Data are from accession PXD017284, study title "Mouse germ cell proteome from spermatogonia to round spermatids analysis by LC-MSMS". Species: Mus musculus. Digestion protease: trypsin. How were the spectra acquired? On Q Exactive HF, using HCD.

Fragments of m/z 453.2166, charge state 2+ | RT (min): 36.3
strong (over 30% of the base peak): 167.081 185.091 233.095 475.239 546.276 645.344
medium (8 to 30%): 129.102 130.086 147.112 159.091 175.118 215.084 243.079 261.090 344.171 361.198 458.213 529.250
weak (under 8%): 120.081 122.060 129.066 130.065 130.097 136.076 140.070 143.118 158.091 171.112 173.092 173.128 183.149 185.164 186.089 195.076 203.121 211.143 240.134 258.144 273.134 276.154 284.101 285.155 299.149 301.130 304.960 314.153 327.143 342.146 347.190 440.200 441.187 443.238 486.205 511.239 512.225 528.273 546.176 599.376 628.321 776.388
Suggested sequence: EMVANWR, 0.99
Molecular formula: C39H60N12O11S; Monoisotopic mass: 904.4225 Da; Mass error: -4.3 ppm; Bonds covered: 6 of 6; Protein: Ral GTPase-activating protein subunit beta (Ralgapb, Q8BQZ4); Location: 222-228; Organism: Mus musculus; Neutral mass: 904.419 Da; Residues whose order the peaks leave open: none
Interpreted peaks: 175.12 is y1, 361.20 is y2, 475.24 is y3, 546.28 is y4, 645.34 is y5, 776.39 is y6, 261.09 is b2, 158.09 is y1-NH3, 344.17 is y2-NH3, 458.21 is y3-NH3, 529.25 is y4-NH3, 628.32 is y5-NH3, 243.08 is b2-H2O, 342.15 is b3-H2O, 233.10 is a2, 143.12 is VA-CO internal, 171.11 is VA internal, 273.13 is NW-CO internal, 285.16 is VAN internal, 301.13 is NW internal, 159.09 is immonium W